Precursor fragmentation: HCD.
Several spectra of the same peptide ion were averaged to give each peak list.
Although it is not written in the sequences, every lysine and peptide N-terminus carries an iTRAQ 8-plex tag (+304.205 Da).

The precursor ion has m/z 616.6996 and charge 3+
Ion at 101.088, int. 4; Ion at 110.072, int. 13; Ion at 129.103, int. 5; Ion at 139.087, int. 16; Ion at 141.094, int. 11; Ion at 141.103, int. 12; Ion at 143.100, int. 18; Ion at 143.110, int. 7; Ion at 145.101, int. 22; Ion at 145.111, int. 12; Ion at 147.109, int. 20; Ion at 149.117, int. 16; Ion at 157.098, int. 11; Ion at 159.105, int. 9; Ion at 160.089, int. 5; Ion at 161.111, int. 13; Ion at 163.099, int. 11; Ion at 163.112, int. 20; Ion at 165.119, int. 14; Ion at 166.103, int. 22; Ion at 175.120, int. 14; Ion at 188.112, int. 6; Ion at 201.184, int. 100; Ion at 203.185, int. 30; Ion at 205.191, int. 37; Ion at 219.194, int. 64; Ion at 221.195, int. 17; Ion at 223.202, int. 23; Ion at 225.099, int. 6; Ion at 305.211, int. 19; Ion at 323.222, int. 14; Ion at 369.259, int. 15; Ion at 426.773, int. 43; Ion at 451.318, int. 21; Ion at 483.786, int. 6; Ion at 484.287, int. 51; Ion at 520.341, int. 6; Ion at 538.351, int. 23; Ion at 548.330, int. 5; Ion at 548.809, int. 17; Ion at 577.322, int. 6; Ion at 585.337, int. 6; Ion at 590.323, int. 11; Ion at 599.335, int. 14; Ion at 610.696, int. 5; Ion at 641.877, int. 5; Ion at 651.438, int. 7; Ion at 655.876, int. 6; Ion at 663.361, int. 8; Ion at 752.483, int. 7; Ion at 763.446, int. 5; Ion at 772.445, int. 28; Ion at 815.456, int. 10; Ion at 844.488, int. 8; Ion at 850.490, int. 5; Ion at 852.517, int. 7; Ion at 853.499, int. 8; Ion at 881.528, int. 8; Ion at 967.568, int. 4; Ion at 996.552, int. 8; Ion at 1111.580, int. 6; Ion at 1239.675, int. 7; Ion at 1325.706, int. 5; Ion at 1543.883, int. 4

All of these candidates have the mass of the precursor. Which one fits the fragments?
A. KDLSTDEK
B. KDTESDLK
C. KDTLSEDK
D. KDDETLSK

The answer is KDDETLSK, option D.

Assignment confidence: near certain, 99%
Assignments: 305.211 [tag ion], 369.259 [b1++], 426.773 [b2++], 451.318 [y1], 484.287 [b3++], 520.341 [y2-H2O], 538.351 [y2], 548.809 [b4++], 590.323 [b5-H2O++], 599.335 [b5++], 610.696 [p-H2O+++], 651.438 [y3], 655.876 [b6++], 752.483 [y4], 881.528 [y5], 967.568 [b3], 996.552 [y6], 1111.580 [y7]